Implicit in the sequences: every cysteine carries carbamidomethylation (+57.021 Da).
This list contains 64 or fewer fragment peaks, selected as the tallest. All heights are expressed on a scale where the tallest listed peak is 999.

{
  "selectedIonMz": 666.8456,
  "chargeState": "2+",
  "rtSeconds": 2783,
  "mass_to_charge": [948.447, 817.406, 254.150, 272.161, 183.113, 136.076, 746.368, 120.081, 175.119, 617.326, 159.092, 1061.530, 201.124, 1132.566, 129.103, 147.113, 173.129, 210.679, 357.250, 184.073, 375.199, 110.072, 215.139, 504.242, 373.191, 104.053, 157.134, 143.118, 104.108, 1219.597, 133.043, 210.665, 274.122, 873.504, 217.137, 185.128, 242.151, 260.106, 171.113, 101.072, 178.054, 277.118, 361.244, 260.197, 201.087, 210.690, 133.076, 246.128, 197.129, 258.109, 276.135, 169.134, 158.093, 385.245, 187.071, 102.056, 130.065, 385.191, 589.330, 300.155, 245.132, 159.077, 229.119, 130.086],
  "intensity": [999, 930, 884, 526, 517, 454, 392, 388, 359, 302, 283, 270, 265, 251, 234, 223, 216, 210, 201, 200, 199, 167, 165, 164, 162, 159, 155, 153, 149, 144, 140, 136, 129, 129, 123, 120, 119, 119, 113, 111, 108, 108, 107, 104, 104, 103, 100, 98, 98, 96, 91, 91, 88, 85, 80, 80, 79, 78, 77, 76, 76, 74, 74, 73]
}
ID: LSALMAEIEAER [firm]
PTMs: none
Intensity explained: 59%
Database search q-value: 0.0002
Observed mass: 1331.677 Da
Order not shown by the fragments: A10-E11
Ion assignments:
| m/z | ion |
|---|---|
| 948.447 | y8 |
| 817.406 | y7 |
| 254.150 | b3-H2O |
| 272.161 | b3 |
| 183.113 | b2-H2O |
| 746.368 | y6 |
| 175.119 | y1 |
| 617.326 | y5 |
| 1061.530 | y9 |
| 201.124 | b2 |
| 1132.566 | y10 |
| 173.129 | a2 |
| 357.250 | a4 |
| 375.199 | y3 |
| 504.242 | y4 |
| 104.053 | M immonium |
| 157.134 | int AL-CO |
| 1219.597 | y11 |
| 217.137 | int LM-CO |
| 185.128 | int AL |
| 201.087 | int AE |
| 158.093 | y1-NH3 |
| 385.245 | b4 |
| 102.056 | E immonium |
| 245.132 | int LM |
| 159.077 | int SA |

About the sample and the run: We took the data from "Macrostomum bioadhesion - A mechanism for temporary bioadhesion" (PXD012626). Sample species: Macrostomum lignano. The sample: strain: DV1; material: tail tissue; extract: deglycosylated. Proteolysis: trypsin. Fragmentation: HCD; instrument: Q Exactive.